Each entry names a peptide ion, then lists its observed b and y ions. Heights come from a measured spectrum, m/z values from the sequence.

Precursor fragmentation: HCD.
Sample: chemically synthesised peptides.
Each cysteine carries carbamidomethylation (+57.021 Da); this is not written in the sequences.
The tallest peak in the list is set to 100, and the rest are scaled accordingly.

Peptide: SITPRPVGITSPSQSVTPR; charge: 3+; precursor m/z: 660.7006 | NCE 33
m=175.119 h=23 (y1)
m=201.123 h=34 (b2)
m=272.172 h=16 (y2)
m=302.171 h=10 (b3)
m=373.219 h=17 (y3)
m=436.235 h=49 (y8^2+)
m=472.288 h=11 (y4)
m=479.751 h=6 (y9^2+)
m=559.320 h=50 (y5)
m=687.378 h=23 (y6)
m=774.410 h=49 (y7)
m=804.441 h=9 (b16^2+)
m=808.468 h=36 (b8)
m=839.965 h=40 (y16^2+)
m=871.463 h=100 (y8)
m=890.489 h=54 (y17^2+)
m=921.552 h=31 (b9)
m=958.495 h=29 (y9)
m=1022.599 h=21 (b10)
m=1059.543 h=14 (y10)
m=1109.631 h=29 (b11)

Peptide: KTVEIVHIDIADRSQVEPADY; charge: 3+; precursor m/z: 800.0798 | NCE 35
m=182.081 h=100 (y1)
m=230.150 h=6 (b2)
m=297.108 h=64 (y2)
m=329.218 h=5 (b3)
m=368.145 h=9 (y3)
m=404.240 h=19 (b7^2+)
m=458.261 h=12 (b4)
m=465.198 h=71 (y4)
m=518.295 h=19 (b9^2+)
m=571.345 h=22 (b5)
m=594.241 h=4 (y5)
m=670.413 h=37 (b6)
m=789.436 h=12 (b14^2+)
m=807.472 h=27 (b7)
m=853.465 h=36 (b15^2+)
m=902.999 h=17 (b16^2+)
m=920.556 h=9 (b8)
m=967.521 h=59 (b17^2+)
m=1035.583 h=8 (b9)
m=1051.566 h=10 (b19^2+)
m=1109.079 h=11 (b20^2+)

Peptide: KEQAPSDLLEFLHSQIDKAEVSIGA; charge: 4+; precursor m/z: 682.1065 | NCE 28
m=147.076 h=100 (y2)
m=258.145 h=3 (b2)
m=260.160 h=11 (y3)
m=378.680 h=5 (b7^2+)
m=386.203 h=3 (b3)
m=435.222 h=7 (b8^2+)
m=457.241 h=16 (b4)
m=491.764 h=3 (b9^2+)
m=556.285 h=5 (b10^2+)
m=717.708 h=9 (b19^3+)
m=754.891 h=6 (b13^2+)
m=756.352 h=33 (b7)
m=760.722 h=19 (b20^3+)
m=793.745 h=11 (b21^3+)
m=798.407 h=10 (b14^2+)
m=807.928 h=6 (y15^2+)
m=822.755 h=39 (b22^3+)
m=823.427 h=24 (y23^3+)
m=860.450 h=16 (b23^3+)
m=862.436 h=17 (b15^2+)
m=869.436 h=29 (b8)
m=872.449 h=17 (y16^2+)
m=879.457 h=5 (b24^3+)
m=918.978 h=27 (b16^2+)
m=976.492 h=31 (b17^2+)
m=982.520 h=5 (b9)
m=1002.547 h=48 (y10)
m=1111.563 h=4 (b10)
m=1140.579 h=6 (b20^2+)

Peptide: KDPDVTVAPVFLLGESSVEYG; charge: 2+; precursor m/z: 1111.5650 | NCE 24
m=239.103 h=8 (y2)
m=244.129 h=5 (b2)
m=368.145 h=9 (y3)
m=456.209 h=2 (b4)
m=467.214 h=3 (y4)
m=554.246 h=3 (y5)
m=555.277 h=26 (b5)
m=585.314 h=2 (b11^2+)
m=641.278 h=6 (y6)
m=641.856 h=9 (b12^2+)
m=656.325 h=9 (b6)
m=698.398 h=11 (b13^2+)
m=726.909 h=8 (b14^2+)
m=755.393 h=67 (b7)
m=770.320 h=1 (y7)
m=791.430 h=19 (b15^2+)
m=826.430 h=100 (b8)
m=834.946 h=12 (b16^2+)
m=878.462 h=5 (b17^2+)
m=923.483 h=3 (b9)
m=927.996 h=6 (b18^2+)
m=940.426 h=11 (y9)
m=992.517 h=30 (b19^2+)
m=1022.552 h=15 (b10)
m=1053.510 h=8 (y10)
m=1074.049 h=16 (b20^2+)
m=1169.620 h=11 (b11)
m=1200.578 h=5 (y11)
m=1282.704 h=14 (b12)
m=1395.788 h=13 (b13)
m=1396.699 h=22 (y13)
m=1467.737 h=8 (y14)

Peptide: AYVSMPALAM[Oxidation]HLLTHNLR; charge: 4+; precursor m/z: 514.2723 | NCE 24
m=175.119 h=2 (y1)
m=235.108 h=42 (b2)
m=288.203 h=2 (y2)
m=334.176 h=5 (b3)
m=421.208 h=2 (b4)
m=501.614 h=100 (y13^3+)
m=539.305 h=2 (y4)
m=545.294 h=29 (y14^3+)
m=574.304 h=10 (y15^3+)
m=607.327 h=11 (y16^3+)
m=611.330 h=6 (y10^2+)
m=640.353 h=3 (y5)
m=667.872 h=6 (y11^2+)
m=703.390 h=10 (y12^2+)
m=751.917 h=92 (y13^2+)
m=753.437 h=4 (y6)
m=817.437 h=11 (y14^2+)
m=860.953 h=14 (y15^2+)

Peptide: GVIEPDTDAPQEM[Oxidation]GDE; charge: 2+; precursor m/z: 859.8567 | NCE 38
m=148.060 h=74 (y1)
m=157.097 h=47 (b2)
m=263.087 h=33 (y2)
m=270.181 h=100 (b3)
m=399.224 h=17 (b4)
m=467.144 h=33 (y4)
m=596.187 h=15 (y5)
m=821.298 h=69 (y7)
m=892.335 h=7 (y8)
m=898.415 h=5 (b9)

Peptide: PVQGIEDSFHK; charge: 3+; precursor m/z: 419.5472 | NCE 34
m=147.113 h=19 (y1)
m=197.128 h=24 (b2)
m=216.124 h=2 (y3^2+)
m=259.640 h=18 (y4^2+)
m=284.172 h=59 (y2)
m=317.153 h=6 (y5^2+)
m=325.187 h=35 (b3)
m=381.674 h=2 (y6^2+)
m=382.208 h=100 (b4)
m=431.240 h=18 (y3)
m=438.217 h=2 (y7^2+)
m=466.727 h=2 (y8^2+)
m=495.293 h=13 (b5)
m=518.272 h=34 (y4)
m=580.291 h=2 (y10^2+)
m=624.335 h=2 (b6)
m=633.299 h=46 (y5)
m=739.362 h=2 (b7)
m=762.342 h=35 (y6)
m=875.426 h=3 (y7)
m=932.447 h=14 (y8)

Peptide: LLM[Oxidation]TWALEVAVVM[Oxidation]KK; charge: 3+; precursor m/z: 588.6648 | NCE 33
m=147.113 h=18 (y1)
m=159.091 h=23 (immonium W)
m=227.175 h=70 (b2)
m=261.159 h=8 (y4^2+)
m=275.208 h=16 (y2)
m=310.694 h=10 (y5^2+)
m=346.212 h=16 (y6^2+)
m=374.211 h=13 (b3)
m=395.746 h=13 (y7^2+)
m=422.243 h=31 (y3)
m=460.268 h=6 (y8^2+)
m=475.258 h=8 (b4)
m=516.810 h=10 (y9^2+)
m=521.312 h=56 (y4)
m=552.328 h=14 (y10^2+)
m=620.380 h=53 (y5)
m=645.368 h=21 (y11^2+)
m=661.338 h=9 (b5)
m=691.417 h=100 (y6)
m=695.892 h=31 (y12^2+)
m=732.375 h=28 (b6)
m=769.409 h=33 (y13^2+)
m=790.486 h=50 (y7)
m=825.952 h=6 (y14^2+)
m=845.459 h=14 (b7)
m=919.528 h=49 (y8)
m=974.502 h=8 (b8)
m=1032.612 h=31 (y9)
m=1103.649 h=30 (y10)
m=1289.729 h=9 (y11)
m=1390.776 h=3 (y12)

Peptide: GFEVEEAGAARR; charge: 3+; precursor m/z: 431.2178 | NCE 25
m=175.119 h=2 (y1)
m=205.097 h=17 (b2)
m=265.662 h=1 (y5^2+)
m=301.180 h=4 (y6^2+)
m=334.140 h=6 (b3)
m=365.701 h=7 (y7^2+)
m=430.223 h=29 (y8^2+)
m=479.757 h=53 (y9^2+)
m=544.278 h=100 (y10^2+)

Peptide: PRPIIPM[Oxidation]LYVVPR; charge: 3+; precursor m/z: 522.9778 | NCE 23
m=175.119 h=1 (y1)
m=232.653 h=1 (b4^2+)
m=235.658 h=1 (y4^2+)
m=254.161 h=3 (b2)
m=272.172 h=4 (y2)
m=289.195 h=3 (b5^2+)
m=317.190 h=7 (y5^2+)
m=337.721 h=8 (b6^2+)
m=371.240 h=12 (y3)
m=373.732 h=2 (y6^2+)
m=411.239 h=35 (b7^2+)
m=464.298 h=8 (b4)
m=467.781 h=25 (b8^2+)
m=470.309 h=32 (y4)
m=495.776 h=100 (y8^2+)
m=549.312 h=15 (b9^2+)
m=552.318 h=2 (y9^2+)
m=577.382 h=65 (b5)
m=598.847 h=6 (b10^2+)
m=633.372 h=31 (y5)
m=648.381 h=1 (b11^2+)
m=657.386 h=2 (y11^2+)
m=746.456 h=17 (y6)
m=821.470 h=9 (b7)
m=893.491 h=3 (y7)
m=934.554 h=8 (b8)
m=990.544 h=5 (y8)
m=1097.618 h=1 (b9)